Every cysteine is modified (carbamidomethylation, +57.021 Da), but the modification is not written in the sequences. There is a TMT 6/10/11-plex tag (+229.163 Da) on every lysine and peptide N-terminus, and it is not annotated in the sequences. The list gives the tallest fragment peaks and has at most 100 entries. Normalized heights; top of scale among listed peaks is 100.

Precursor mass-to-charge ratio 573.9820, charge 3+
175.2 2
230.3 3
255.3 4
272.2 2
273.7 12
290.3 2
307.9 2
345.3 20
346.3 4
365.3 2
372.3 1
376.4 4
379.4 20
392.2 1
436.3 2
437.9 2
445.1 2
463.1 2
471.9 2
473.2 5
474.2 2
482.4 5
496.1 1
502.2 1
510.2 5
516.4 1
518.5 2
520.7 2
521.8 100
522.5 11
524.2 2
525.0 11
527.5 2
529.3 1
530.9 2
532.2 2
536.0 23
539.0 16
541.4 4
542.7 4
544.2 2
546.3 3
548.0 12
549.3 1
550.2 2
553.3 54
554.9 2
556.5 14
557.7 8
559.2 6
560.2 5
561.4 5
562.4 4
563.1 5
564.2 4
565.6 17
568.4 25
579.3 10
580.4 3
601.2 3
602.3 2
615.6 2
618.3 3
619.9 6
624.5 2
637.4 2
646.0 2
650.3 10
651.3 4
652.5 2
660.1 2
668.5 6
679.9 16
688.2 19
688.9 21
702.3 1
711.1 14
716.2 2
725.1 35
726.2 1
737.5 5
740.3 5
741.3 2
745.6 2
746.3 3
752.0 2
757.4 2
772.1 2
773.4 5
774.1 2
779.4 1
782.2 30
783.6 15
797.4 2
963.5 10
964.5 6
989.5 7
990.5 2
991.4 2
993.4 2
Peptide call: DQQRPSEAPPIPR
Confidence: 0.99
Modifications: only the fixed ones | Elemental formula: C71[13C]4H123N22[15N]O23 | Calculated monoisotopic mass: 1718.9267 Da | Share of listed intensity explained: 26% | From protein: Ras and Rab interactor 1 (Rin1, Q921Q7) | Protein's organism: Mus musculus | Order not fixed by the main ion series: P5-E7
Explained peaks:
| m/z | ion |
|---|---|
| 725.1 | b11++ |
| 536.0 | b7++ |
| 345.3 | b1 |
| 379.4 | b4++ |
| 688.2 | y12++ |
| 963.5 | y9 |
| 579.3 | y5 |
| 650.3 | y6 |
| 668.5 | b10++ |
| 964.5 | y9 M+1 |
| 619.9 | b9++ |
| 773.4 | b12++ |
| 473.2 | b2 |
| 651.3 | y6 M+1 |
| 580.4 | y5 M+1 |
| 601.2 | b3 |
| 175.2 | y1 |
| 624.5 | y11++ |
| 272.2 | y2 |
| 757.4 | b4 |

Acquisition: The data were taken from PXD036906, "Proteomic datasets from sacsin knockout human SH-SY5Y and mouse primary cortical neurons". Sample: Mus musculus. Digestion protease: trypsin. Fragmentation: CID. Low-resolution MS/MS; allow 0.5 m/z on fragment masses.